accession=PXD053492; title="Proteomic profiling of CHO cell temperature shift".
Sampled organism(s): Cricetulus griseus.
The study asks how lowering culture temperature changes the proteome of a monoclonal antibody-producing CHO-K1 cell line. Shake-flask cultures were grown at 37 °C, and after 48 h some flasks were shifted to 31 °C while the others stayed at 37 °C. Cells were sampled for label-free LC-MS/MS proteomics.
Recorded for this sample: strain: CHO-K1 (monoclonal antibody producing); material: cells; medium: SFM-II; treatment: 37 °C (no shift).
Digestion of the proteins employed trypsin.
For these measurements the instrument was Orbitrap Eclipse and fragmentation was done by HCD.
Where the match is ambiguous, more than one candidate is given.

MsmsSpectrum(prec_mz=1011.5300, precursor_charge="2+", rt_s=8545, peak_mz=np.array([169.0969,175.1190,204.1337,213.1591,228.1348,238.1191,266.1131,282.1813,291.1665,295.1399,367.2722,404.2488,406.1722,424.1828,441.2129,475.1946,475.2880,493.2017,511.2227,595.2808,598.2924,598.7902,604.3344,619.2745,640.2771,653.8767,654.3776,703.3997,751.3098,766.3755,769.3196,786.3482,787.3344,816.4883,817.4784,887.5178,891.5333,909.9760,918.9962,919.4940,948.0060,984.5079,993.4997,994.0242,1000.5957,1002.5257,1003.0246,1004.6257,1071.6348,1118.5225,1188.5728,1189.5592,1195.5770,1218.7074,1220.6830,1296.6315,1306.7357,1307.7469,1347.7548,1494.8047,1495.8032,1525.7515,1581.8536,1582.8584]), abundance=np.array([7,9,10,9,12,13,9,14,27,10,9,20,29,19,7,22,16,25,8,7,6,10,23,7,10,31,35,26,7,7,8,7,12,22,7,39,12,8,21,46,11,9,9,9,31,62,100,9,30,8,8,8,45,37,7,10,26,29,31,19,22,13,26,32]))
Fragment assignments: 1003.0246 = precursor-NH3^2+, 1002.5257 = precursor-H2O^2+, 919.4940 = y(18)^2+ M+1, 887.5178 = y(9), 1218.7074 = y(12), 1582.8584 = y(15) M+1, 1347.7548 = y(13), 1000.5957 = y(10), 1071.6348 = y(11), 291.1665 = y(3), 1581.8536 = y(15), 703.3997 = y(7), 604.3344 = y(6), 1495.8032 = y(14) M+1, 816.4883 = y(8), 918.9962 = y(18)^2+, 404.2488 = y(4), 424.1828 = b(5)-NH3, 1494.8047 = y(14), 475.2880 = y(5), 787.3344 = b(8)-NH3, 204.1337 = y(2), 266.1131 = b(3)-NH3, 213.1591 = int IV, 909.9760 = y(18)-H2O^2+, 1188.5728 = b(12)-H2O, 1189.5592 = b(12)-NH3, 1118.5225 = b(11)-NH3, 511.2227 = b(6)-NH3, 619.2745 = int PGTSFE, 441.2129 = b(5), 786.3482 = b(8)-H2O
Peptide call: QGPGTSFEFALAIVEALSGK (0.99)
Modified residues: none
Theoretical neutral mass: 2021.0470 Da
Explained intensity: 62%
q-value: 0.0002
From protein: protein deglycase (Park7, G3IEU2)
Location: 156-175
Organism: Cricetulus griseus